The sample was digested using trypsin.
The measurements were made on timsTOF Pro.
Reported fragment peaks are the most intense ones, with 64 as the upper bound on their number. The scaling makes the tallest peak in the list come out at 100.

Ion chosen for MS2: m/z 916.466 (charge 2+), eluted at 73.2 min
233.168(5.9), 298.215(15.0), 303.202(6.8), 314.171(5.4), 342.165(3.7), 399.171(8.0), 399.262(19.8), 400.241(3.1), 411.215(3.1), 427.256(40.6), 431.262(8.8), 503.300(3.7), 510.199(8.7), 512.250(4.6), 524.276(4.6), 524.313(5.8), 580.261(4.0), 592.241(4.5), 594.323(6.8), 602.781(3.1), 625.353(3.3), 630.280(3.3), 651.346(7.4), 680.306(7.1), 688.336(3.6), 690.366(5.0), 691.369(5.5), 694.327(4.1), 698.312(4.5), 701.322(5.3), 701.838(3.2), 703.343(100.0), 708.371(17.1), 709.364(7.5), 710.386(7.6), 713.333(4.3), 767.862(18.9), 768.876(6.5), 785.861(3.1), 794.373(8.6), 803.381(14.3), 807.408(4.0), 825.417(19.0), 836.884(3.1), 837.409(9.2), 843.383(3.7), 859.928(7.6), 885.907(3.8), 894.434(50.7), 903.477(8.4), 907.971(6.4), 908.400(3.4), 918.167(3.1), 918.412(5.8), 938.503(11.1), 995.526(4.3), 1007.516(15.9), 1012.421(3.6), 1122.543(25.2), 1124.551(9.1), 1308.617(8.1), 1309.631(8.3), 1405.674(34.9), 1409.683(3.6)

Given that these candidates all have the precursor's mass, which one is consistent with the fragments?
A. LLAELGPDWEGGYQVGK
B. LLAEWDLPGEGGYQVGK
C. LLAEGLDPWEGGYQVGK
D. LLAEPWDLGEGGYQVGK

Candidate D: LLAEPWDLGEGGYQVGK. b and y ions with a match: 16 for A, 17 for B, 16 for C and 23 for D.

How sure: almost certain, 99%
Identified fragments: y13++ = 703.343, y9 = 894.434, b4 = 427.256, y13 = 1405.674, y11 = 1122.543, a4 = 399.262, b7 = 825.417, y14++ = 767.862, y7 = 708.371, y10 = 1007.516, b3 = 298.215, y15++ = 803.381, b8 = 938.503, y8 = 837.409, b10 = 1124.551, y4 = 431.262, y15-H2O++ = 794.373, y12 isotope = 1309.631, y12 = 1308.617, y16++ = 859.928, b6 = 710.386, y6 = 651.346, y3 = 303.202, y5 = 594.323, b5 = 524.313, internal-LAE = 314.171, internal-PWDL = 512.250, internal-PWDLGE = 698.312, b9 = 995.526, y13-H2O++ = 694.327, b7-H2O = 807.408